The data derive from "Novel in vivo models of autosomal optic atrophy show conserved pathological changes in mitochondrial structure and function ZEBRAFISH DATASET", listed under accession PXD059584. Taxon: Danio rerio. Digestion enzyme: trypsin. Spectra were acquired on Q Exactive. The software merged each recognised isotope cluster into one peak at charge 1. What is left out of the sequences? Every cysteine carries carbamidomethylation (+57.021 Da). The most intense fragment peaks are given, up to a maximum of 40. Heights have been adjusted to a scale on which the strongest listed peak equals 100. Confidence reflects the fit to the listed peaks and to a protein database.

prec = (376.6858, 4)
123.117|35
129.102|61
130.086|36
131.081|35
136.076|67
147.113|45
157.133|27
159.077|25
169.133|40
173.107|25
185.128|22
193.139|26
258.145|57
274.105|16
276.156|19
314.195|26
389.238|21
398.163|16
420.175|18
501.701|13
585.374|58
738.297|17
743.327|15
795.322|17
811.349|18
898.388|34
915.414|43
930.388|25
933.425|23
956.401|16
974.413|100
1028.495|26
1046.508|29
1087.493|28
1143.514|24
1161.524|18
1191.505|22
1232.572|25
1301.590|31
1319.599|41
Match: LASADIETYLLEK and a calcium ion in place of two protons (+37.947 Da), position not fixed by the fragments
Probability: 90%
Could also be: none
Measured neutral mass: 1502.714 Da
Peaks accounted for: {"y1-H2O": 129.102, "y1-NH3": 130.086, "int(AS-CO)": 131.081, "immonium Y": 136.076, "y1": 147.113, "a2": 157.133, "int(AS)": 159.077, "b2": 185.128, "y2-H2O": 258.145, "int(SAD)": 274.105, "y2": 276.156, "y3": 389.238, "b7": 738.297, "y7-H2O": 915.414, "y7": 933.425, "y8-H2O": 1028.495, "y8": 1046.508, "y9-H2O": 1143.514, "y9": 1161.524, "y10": 1232.572, "y11-H2O": 1301.590, "y11": 1319.599}